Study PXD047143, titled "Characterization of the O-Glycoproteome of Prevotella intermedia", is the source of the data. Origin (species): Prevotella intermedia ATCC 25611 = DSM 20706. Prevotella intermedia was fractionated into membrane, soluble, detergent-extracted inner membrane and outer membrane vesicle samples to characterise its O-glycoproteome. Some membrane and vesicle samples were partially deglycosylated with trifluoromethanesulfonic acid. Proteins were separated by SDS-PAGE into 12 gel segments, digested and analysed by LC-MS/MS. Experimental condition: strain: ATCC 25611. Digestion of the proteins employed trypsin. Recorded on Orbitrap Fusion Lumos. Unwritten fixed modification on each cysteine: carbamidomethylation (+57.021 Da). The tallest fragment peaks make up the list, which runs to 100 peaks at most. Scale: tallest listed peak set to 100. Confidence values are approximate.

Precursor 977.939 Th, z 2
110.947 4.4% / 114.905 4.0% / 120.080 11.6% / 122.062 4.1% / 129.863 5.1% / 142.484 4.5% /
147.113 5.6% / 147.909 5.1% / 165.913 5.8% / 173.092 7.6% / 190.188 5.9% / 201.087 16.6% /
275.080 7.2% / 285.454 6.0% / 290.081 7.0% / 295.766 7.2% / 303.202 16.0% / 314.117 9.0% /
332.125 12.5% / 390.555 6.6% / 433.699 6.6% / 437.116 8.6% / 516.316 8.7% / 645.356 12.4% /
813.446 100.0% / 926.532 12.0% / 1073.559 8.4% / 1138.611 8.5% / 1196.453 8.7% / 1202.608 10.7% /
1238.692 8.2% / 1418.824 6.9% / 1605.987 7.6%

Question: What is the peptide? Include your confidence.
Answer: EAMFNCEM(ox)IPAENVGVK
How sure: almost certain

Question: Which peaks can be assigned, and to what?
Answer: 147.113 (y1), 303.202 (y3), 516.316 (y5), 645.356 (y6), 813.446 (y8), 926.532 (y9), 1073.559 (y10), 1202.608 (y11), 201.087 (b2), 332.125 (b3), 1138.611 (y11-CH4SO), 314.117 (b3-H2O), 173.092 (a2), 275.080 (internal NC), 290.081 (internal CE), 437.116 (internal CEM(ox)), 120.080 (immonium F)

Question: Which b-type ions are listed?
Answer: b2 and b3.

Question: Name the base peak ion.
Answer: m/z 813.446: y8, the last 8 residues (PAENVGVK), charge 1+.